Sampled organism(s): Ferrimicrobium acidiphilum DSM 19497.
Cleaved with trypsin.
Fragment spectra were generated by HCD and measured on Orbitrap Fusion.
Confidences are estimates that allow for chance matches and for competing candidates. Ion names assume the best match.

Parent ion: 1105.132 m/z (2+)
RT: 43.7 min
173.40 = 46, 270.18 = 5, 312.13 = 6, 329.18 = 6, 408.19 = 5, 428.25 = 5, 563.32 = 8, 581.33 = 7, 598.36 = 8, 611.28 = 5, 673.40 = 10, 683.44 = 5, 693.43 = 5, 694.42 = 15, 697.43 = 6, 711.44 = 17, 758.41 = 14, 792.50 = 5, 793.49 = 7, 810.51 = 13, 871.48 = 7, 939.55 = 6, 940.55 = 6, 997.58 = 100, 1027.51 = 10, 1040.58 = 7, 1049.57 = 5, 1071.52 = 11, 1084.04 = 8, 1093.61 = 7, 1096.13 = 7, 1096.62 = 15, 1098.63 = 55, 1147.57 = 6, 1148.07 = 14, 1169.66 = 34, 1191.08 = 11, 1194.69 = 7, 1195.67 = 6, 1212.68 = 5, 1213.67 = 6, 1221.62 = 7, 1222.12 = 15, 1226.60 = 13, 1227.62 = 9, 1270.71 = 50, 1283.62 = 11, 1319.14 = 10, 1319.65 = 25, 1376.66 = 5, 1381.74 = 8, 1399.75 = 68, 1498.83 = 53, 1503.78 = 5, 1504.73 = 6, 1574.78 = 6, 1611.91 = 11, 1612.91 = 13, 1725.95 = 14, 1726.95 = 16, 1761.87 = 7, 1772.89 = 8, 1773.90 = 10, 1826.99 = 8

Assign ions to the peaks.
y6 (673.40), y9 +PQV (997.58), y10 +T (1098.63), y11 +A (1169.66), y12 +T (1270.71), y13 +E (1399.75), y14 +V (1498.83), y15 +L (1611.91), y16 +N (1725.95), y17 +T (1826.99), b3 +VGI (270.18), b6 +LTN (598.36), b7 +L (711.44), b8 +V (810.51), b9 +E (939.55), b12 +TAT (1212.68), y13-H2O (1381.74), b6-NH3 (581.33), b7-H2O (693.43), b7-NH3 (694.42), b8-H2O (792.50), b8-NH3 (793.49), b12-H2O (1194.69), b12-NH3 (1195.67), a7 (683.44), prec-H2O 2+ (1096.13), prec-NH3 2+ (1096.62), internal-LTN (329.18), internal-TNLV (428.25), b9 isotope (940.55), y15 isotope (1612.91), y16 isotope (1726.95)

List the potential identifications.
VGILTNLVETATPQVQASVLR
Reliability: near certain
Other contenders: none

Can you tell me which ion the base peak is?
The annotation at m/z 997.58 is y9, which stands for the last 9 residues (PQVQASVLR), charge 1+.